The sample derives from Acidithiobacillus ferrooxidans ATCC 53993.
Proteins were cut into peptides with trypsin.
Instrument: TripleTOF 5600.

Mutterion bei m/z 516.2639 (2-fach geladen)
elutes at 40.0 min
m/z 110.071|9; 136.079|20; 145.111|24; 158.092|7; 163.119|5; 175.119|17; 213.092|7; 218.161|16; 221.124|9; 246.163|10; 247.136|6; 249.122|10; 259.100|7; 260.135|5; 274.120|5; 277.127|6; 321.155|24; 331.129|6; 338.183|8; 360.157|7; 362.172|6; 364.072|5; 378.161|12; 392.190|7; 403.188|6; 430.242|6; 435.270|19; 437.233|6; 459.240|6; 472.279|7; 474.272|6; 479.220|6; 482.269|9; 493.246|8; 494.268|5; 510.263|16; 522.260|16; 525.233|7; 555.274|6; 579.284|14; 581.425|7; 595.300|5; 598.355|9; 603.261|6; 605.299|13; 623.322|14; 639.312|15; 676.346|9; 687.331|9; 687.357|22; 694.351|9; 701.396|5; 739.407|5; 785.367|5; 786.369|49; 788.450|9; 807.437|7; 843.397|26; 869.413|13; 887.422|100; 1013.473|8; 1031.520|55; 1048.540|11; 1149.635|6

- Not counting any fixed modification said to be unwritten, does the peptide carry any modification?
  Yes, the peptide has an iTRAQ 4-plex tag on the N-terminus.

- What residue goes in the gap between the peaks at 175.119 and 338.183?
  Gap: 163.064 | Match: tyrosine (Y) | Residue mass: 163.063

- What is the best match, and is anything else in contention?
  (+144.10)-TFETAYR [0.99]

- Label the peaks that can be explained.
  175.119 [y1] | 338.183 [y2] | 510.263 [y4] | 639.312 [y5] | 786.369 [y6] | 522.260 [b3] | 623.322 [b4] | 694.351 [b5] | 158.092 [y1-NH3] | 321.155 [y2-NH3] | 392.190 [y3-NH3] | 493.246 [y4-NH3] | 605.299 [b4-H2O] | 676.346 [b5-H2O] | 218.161 [a1] | 494.268 [a3] | 1031.520 [parent]

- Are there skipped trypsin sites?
  No, none.

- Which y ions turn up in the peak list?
  y1, y2, y4, y5 and y6.

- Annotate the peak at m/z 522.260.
  m/z: 522.260 | Ion: b3 | Description: the first 3 residues (TFE), charge 1+

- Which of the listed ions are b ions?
  b3, b4 and b5.